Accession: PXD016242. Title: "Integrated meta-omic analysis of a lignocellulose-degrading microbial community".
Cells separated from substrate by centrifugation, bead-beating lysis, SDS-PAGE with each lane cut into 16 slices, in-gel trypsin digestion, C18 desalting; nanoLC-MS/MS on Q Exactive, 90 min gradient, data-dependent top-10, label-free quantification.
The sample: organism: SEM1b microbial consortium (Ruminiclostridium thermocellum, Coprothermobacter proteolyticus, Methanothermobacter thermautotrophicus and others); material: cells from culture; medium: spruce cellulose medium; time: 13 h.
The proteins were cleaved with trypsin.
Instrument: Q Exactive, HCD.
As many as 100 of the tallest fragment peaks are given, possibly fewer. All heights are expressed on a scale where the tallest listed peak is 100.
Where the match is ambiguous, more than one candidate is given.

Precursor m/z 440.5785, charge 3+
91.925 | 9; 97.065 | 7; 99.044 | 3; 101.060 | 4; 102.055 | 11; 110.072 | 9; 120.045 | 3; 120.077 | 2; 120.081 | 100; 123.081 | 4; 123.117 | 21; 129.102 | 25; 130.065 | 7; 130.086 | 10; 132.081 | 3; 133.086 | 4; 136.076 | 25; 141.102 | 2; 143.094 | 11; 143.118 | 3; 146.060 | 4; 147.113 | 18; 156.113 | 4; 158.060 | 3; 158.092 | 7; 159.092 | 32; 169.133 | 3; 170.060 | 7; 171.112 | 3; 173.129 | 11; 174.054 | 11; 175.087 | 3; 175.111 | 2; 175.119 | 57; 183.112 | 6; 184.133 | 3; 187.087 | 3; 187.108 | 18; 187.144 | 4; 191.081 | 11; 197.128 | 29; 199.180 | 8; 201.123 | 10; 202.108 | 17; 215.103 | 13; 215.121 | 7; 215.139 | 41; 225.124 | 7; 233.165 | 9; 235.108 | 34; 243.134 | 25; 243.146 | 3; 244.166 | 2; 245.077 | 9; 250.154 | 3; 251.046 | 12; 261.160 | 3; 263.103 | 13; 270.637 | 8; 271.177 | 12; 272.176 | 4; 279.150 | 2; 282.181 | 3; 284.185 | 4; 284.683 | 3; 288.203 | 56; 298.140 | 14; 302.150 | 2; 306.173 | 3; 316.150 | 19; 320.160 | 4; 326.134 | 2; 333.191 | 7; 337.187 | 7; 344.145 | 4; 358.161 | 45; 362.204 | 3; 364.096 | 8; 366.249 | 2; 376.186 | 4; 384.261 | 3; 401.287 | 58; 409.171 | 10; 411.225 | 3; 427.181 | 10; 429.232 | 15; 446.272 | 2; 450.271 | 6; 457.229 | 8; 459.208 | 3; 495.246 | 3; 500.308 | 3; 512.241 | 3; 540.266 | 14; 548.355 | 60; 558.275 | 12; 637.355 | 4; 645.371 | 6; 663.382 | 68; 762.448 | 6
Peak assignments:
* 120.081 = F immonium
* 663.382 = y5
* 548.355 = y4
* 401.287 = y3
* 175.119 = y1
* 288.203 = y2
* 358.161 = b3
* 215.139 = a2
* 235.108 = int. DF-CO
* 243.134 = b2
* 316.150 = int. DVT
* 187.108 = int. DV-CO
* 429.232 = a4
* 298.140 = int. DVT-H2O
* 540.266 = b5-H2O
* 215.103 = int. DV
* 263.103 = int. DF
* 558.275 = b5
* 271.177 = y2-NH3
* 102.055 = E immonium
* 173.129 = int. VT-CO
* 201.123 = int. VT
* 233.165 = int. FL-CO
* 245.077 = int. ED
* 457.229 = b4
* 225.124 = b2-H2O
* 158.092 = y1-NH3
* 183.112 = int. VT-H2O
* 762.448 = y6
* 645.371 = y5-H2O
* 344.145 = int. EDV
* 376.186 = int. DFL
* 261.160 = int. FL
* 384.261 = y3-NH3
* 326.134 = int. EDV-H2O
Best match: LEDVTVDFLIR
Confidence: very strong, 99%
Modified residues: none
Calculated mass: 1318.7133 Da
Mass error: +0.3 ppm
Backbone bonds with an ion: 9 of 10
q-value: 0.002
From protein: Metal dependent phosphohydrolase (Cthe_0145, A3DBQ7)
Protein positions: 127-137
Species: Acetivibrio thermocellus
Measured neutral mass: 1318.714 Da